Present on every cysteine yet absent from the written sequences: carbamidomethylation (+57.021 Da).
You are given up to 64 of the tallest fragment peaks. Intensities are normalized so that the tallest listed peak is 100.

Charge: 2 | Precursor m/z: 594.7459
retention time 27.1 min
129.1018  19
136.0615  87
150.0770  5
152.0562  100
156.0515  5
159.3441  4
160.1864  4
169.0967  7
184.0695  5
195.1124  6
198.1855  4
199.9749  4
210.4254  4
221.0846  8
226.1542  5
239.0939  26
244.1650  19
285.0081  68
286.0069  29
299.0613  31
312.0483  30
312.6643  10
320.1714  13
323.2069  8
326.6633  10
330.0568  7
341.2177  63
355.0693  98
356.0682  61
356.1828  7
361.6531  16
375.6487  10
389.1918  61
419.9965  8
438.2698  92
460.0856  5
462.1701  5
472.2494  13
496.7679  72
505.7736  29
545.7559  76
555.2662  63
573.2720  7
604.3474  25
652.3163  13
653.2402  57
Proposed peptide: RYS(ph)PS(ph)PPPK 0.99
Mods: phosphorylation on S3 and phosphorylation on S5
Chemical formula: C47H75N13O19P2
Precursor mass error: -0.4 ppm
From protein: Serine/arginine repetitive matrix protein 1 (SRRM1, Q8IYB3)
Species: Homo sapiens
Neutral mass: 1187.477 Da
Annotation: 438.2698 -> y4, 545.7559 -> precursor-H3PO4++, 341.2177 -> y3, 389.1918 -> b3-H3PO4, 653.2402 -> b5-H3PO4, 604.3474 -> y6-H3PO4, 244.1650 -> y2, 129.1018 -> y1-H2O, 320.1714 -> b2, 375.6487 -> b6-H3PO4++, 323.2069 -> y3-H2O, 226.1542 -> y2-H2O

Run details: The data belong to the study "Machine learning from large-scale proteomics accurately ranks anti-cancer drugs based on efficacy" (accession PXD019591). Sample: Homo sapiens. Proteomic and phosphoproteomic profiling of a panel of AML, esophageal and hepatocellular carcinoma cell lines, each grown in three independent cultures, to train a machine learning model that ranks anti-cancer drugs by efficacy. Runs are basal profiles without drug treatment. The peptides come from proteins digested with trypsin. Which instrument? Q Exactive Plus.